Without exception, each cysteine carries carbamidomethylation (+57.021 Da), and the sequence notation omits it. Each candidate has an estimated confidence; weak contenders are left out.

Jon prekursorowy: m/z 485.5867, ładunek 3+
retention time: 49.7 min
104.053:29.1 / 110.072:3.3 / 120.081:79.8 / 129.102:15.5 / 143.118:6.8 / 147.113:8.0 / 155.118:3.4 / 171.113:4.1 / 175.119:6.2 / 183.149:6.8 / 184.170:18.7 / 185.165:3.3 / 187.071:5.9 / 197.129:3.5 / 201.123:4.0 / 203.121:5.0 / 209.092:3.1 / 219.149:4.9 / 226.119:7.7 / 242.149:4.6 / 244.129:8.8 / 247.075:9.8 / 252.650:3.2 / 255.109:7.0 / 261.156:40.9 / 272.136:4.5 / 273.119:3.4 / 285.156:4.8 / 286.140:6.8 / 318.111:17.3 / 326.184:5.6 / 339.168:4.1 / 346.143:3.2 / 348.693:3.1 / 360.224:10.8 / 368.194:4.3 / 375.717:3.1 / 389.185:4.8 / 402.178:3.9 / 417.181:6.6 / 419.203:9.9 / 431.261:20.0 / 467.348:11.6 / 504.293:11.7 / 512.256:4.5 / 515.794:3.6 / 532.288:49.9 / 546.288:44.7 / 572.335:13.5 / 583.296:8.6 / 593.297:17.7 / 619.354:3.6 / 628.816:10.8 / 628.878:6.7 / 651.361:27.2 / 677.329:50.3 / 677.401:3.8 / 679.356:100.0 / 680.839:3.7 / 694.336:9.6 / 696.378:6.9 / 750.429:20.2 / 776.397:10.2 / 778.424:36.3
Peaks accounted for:
* 147.113 = y1
* 261.156 = y2
* 360.224 = y3
* 431.261 = y4
* 546.288 = y5
* 677.329 = y6
* 339.168 = y6++
* 776.397 = y7
* 272.136 = b2
* 419.203 = b3
* 532.288 = b4
* 679.356 = b5
* 778.424 = b6
* 129.102 = y1-H2O
* 244.129 = y2-NH3
* 255.109 = b2-NH3
* 402.178 = b3-NH3
* 504.293 = a4
* 651.361 = a5
* 750.429 = a6
* 143.118 = AV-CO internal
* 171.113 = AV internal
* 187.071 = DA internal
* 247.075 = MD internal
* 285.156 = AVN internal
* 286.140 = DAV internal
* 318.111 = MDA internal
* 346.143 = VMD internal
* 417.181 = VMDA internal
* 104.053 = imm M
* 120.081 = imm F
Peptide: DRFLFVMDAVNK
Match probability: 0.99
Elemental formula: C66H103N17O18S
Calculated monoisotopic mass: 1453.7388 Da
Precursor error: -0.3 ppm
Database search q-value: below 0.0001
Measured neutral mass: 1453.738 Da
Order not fixed by the main ion series: D1-R2

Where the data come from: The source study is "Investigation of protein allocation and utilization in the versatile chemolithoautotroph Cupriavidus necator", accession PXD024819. Sampled organism(s): Cupriavidus necator H16. The sample: strain: H16 (DSM 428); genome: GCA_000009285.2; material: whole cells; setting: chemostat steady state; medium: minimal medium, ammonium limitation (fructose carbon source); dilution rate: 0.20 per hour. The proteins were cleaved with trypsin. Spectra from Q Exactive HF, fragmentation method HCD.